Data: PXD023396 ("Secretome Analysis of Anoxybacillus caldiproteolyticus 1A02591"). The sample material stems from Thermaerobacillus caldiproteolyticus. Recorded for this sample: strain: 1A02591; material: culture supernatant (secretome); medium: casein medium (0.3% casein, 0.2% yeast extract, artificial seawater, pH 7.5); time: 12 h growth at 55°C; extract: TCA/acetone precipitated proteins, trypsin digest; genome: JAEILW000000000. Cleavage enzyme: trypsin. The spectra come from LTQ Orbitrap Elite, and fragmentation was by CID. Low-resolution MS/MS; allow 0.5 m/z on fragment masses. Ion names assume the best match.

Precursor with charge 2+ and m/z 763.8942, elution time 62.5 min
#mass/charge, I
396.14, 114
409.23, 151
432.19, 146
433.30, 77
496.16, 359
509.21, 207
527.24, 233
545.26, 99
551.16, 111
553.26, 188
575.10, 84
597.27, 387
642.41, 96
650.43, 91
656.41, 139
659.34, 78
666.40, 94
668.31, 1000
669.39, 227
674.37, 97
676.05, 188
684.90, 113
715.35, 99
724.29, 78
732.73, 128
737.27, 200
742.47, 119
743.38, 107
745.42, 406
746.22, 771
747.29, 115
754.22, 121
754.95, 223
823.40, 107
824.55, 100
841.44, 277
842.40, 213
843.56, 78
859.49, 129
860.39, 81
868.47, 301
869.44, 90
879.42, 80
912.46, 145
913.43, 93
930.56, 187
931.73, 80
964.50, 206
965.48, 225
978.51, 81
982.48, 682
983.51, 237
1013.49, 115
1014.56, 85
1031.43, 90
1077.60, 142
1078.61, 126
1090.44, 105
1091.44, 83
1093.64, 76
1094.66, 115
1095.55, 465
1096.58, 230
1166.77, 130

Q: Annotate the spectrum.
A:
| m/z | ion |
|---|---|
| 668.31 | y6 |
| 982.48 | y9 |
| 1095.55 | y10 |
| 597.27 | y5 |
| 496.16 | y4 |
| 868.47 | y8 |
| 841.44 | b9-H2O |
| 983.51 | y9 13C |
| 527.24 | b6-H2O |
| 1096.58 | y10 13C |
| 669.39 | y6 13C |
| 965.48 | y9-NH3 |
| 754.95 | parent-H2O^2 |
| 964.50 | y9-H2O |
| 930.56 | b10 |
| 409.23 | y3 |
| 432.19 | b5 |
| 912.46 | b10-H2O |
| 1077.60 | y10-H2O |
| 859.49 | b9 |
| 1013.49 | b11-H2O |
| 684.90 | y13^2 |
| 545.26 | b6 |
| 869.44 | y8 13C |
| 1031.43 | b11 |
| 1014.56 | b11-H2O 13C |
| 860.39 | b9 13C |
| 931.73 | b10 13C |
| 659.34 | b7 |

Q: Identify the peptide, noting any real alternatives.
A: GTTTALNTVATSYAR - confident

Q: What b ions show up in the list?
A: b5, b6, b7, b9, b10 and b11.